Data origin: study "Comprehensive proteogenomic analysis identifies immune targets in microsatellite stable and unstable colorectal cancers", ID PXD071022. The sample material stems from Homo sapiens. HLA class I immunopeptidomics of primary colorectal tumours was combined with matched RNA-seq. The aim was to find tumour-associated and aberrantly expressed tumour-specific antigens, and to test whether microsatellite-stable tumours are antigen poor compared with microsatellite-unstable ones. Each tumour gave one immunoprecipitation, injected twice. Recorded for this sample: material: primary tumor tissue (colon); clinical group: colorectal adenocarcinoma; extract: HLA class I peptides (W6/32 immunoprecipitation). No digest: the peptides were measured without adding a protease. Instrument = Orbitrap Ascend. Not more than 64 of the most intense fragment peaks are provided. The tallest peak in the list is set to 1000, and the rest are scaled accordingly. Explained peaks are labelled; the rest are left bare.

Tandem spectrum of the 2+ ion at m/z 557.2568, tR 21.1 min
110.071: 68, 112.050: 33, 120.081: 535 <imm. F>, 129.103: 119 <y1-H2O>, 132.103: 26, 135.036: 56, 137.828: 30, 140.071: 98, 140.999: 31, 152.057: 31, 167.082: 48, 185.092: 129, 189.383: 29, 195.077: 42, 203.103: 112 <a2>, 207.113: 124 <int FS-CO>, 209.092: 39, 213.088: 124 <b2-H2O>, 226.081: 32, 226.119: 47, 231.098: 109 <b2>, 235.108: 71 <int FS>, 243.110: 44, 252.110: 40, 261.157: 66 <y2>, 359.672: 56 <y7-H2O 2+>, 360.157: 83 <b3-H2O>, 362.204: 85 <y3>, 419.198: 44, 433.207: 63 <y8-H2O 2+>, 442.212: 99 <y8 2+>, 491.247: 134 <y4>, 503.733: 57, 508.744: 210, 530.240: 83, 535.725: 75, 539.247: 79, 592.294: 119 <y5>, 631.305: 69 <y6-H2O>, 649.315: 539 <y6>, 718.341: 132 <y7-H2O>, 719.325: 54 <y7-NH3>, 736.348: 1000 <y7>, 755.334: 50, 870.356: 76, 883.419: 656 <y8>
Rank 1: ETFSGTETNK
Confidence: confident, 99%
Modifications: none; Theoretical neutral mass: 1112.4986 Da; Precursor error: +0.4 ppm; Intensity explained: 74%; Species: Homo sapiens; Neutral mass: 1112.499 Da; Residues the ladder does not order: E1-T2, N9-K10